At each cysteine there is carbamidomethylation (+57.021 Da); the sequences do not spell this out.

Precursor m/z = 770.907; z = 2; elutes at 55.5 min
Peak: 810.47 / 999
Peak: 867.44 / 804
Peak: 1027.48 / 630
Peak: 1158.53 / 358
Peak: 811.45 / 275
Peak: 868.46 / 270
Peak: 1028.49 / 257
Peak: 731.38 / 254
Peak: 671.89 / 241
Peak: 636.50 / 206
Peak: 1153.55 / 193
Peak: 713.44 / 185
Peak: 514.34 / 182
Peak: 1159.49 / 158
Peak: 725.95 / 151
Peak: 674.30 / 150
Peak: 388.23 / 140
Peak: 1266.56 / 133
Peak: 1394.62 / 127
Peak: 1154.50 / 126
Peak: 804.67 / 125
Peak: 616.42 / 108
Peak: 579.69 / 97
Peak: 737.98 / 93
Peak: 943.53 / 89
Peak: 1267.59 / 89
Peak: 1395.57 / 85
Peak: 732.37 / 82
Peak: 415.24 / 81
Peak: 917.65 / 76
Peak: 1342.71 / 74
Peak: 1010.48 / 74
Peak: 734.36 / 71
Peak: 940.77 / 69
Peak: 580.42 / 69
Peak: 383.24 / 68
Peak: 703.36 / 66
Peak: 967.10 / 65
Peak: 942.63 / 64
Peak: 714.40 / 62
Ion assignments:
- 388.23: y3 +LQK
- 616.42: y5 +PM
- 713.44: y6 +P
- 810.47: y7 +P
- 867.44: y8 +G
- 1027.48: y9 +C
- 1158.53: y10 +M
- 579.69: y10^2
- 636.50: y11^2 +L
- 1342.71: y12 +A
- 671.89: y12^2
- 383.24: b4
- 514.34: b5 +M
- 674.30: b6 +C
- 731.38: b7 +G
- 1153.55: b11
- 1266.56: b12 +L
- 1394.62: b13 +Q
- 1010.48: y9-17
- 703.36: a7
- 714.40: y6 isotope
- 732.37: b7 isotope
- 811.45: y7 isotope
- 868.46: y8 isotope
- 1028.49: y9 isotope
- 1154.50: b11 isotope
- 1159.49: y10 isotope
- 1267.59: b12 isotope
- 1395.57: b13 isotope
Hits:
#1 VVALMCGPPPMLQK	very high, 99%
Elemental formula: C68H117N17O17S3 | Bonds covered: 11 of 13 | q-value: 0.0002 | Taxon: Trypanosoma cruzi

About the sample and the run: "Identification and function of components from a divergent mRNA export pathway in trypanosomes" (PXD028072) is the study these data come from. This sample is of Trypanosoma cruzi Dm28c origin. Recorded for this sample: strain: Dm28c; genotype: wild type. Proteins were proteolysed with trypsin. Data acquired on LTQ Orbitrap XL ETD. Fragment tolerance: 0.5 m/z.